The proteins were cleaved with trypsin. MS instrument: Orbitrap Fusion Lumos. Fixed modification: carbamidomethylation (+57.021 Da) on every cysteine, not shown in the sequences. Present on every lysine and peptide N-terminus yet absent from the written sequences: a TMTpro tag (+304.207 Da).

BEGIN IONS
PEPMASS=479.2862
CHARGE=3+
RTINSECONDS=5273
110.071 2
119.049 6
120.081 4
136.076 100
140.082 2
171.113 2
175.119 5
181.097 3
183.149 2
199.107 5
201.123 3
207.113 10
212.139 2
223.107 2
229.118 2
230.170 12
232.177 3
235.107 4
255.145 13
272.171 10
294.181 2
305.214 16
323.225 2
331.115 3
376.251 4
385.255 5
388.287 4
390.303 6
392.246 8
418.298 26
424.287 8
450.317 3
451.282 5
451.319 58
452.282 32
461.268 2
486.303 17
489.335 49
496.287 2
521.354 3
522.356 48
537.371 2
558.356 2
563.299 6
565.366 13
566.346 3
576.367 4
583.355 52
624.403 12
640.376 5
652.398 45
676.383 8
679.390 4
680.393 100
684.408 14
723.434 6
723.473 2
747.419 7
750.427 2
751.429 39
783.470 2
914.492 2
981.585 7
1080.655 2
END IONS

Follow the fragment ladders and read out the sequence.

The precursor sits at m/z 479.2862 with charge 3+, so the neutral mass is 1434.837 Da.

b series, N-terminal end first, starting from the mass of a proton (1.007):
b1 452.282: +451.275 = F with the terminal +304.21
b2 565.366: +113.084 = L/I
b3 680.393: +115.027 = D
b4 751.429: +71.036 = A
b5 914.492: +163.063 = Y
Whole peptide (MH+, less water) minus the last b ion: 503.34 = a gap that could be A + K(+304.21)

Putting the steps together: FLDAY[gap 503.34]. This is not a full sequence. Mass does not tell L from I, so L stands for either.

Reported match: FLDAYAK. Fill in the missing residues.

Gap 503.34 -> AK[TMTpro] (503.339)
The peptide's calculated mass is 1434.837 Da.

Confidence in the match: confident, 98%
Annotation: 451.32 -> y1, 522.36 -> y2, 452.28 -> b1, 565.37 -> b2, 680.39 -> b3, 751.43 -> b4, 914.49 -> b5, 424.29 -> a1, 537.37 -> a2, 652.40 -> a3, 723.43 -> a4, 201.12 -> internal-LD-CO, 207.11 -> internal-AY-CO, 229.12 -> internal-LD, 235.11 -> internal-AY, 120.08 -> immonium F, 136.08 -> immonium Y, 305.21 -> tag ion